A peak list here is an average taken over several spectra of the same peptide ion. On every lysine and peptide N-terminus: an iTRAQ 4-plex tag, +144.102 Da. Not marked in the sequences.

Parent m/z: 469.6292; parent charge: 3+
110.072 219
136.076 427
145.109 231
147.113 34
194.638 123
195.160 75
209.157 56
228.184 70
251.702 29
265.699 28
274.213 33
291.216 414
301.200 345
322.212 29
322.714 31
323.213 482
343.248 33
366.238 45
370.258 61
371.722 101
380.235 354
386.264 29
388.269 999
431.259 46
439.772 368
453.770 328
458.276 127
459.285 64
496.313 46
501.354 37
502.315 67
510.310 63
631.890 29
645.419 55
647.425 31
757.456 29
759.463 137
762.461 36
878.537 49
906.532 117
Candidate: KIDNFIPK (confidence 0.99)
Molecular formula: C58[13C]9H111N14[15N]3O15
Assignments:
388.269 y2
323.213 b3++
291.216 y1
380.235 b4++
453.770 b5++
145.109 intact tag
759.463 b4
194.638 y2++
906.532 b5
371.722 b4-NH3++
510.310 b6++
370.258 y2-H2O
209.157 b1++
645.419 b3
878.537 a5
501.354 y3
762.461 y5
265.699 b2++

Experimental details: Species: Plasmodium falciparum. Ion dissociation was performed by HCD.